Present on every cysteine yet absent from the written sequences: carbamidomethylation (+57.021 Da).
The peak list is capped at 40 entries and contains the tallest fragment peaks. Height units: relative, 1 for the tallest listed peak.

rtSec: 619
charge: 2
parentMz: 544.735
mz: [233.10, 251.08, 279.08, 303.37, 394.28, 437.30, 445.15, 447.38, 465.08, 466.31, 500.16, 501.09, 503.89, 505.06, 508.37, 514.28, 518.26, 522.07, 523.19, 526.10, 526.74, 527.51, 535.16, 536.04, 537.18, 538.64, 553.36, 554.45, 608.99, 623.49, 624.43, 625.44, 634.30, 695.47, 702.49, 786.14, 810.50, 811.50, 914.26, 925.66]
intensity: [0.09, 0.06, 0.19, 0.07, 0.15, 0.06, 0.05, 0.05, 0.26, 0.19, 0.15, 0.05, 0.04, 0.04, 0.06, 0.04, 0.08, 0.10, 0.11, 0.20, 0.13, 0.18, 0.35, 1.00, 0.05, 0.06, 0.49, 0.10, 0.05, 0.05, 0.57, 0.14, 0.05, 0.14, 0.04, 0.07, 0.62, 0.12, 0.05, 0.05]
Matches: {"YDDAASYQR": "confident"}
Monoisotopic mass: 1087.4571 Da | Bonds covered: 8 of 8 | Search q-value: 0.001 | Protein: Glucose-6-phosphate 1-dehydrogenase (G6PD, P11413) | Location: 112-120 | Taxon: Homo sapiens | Specificity: one end was not made by the enzyme | Residues the ladder does not order: none
Fragment matches: {"precursor-18^2+": 536.04, "y7": 810.50, "y5": 624.43, "y4": 553.36, "b4": 465.08, "b2": 279.08, "b3": 394.28, "y6": 695.47, "y5 M+1": 625.44, "y7 M+1": 811.50, "y4 M+1": 554.45, "b5-18": 518.26, "y2": 303.37, "a5": 508.37, "a2": 251.08, "a4": 437.30, "b4-18": 447.38, "b6": 623.49, "y8": 925.66, "b8": 914.26}

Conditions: The sample was taken from Homo sapiens. The peptides result from digestion with trypsin. Setup: LTQ Orbitrap, CID. MS2 resolution: low (0.5 m/z tolerance).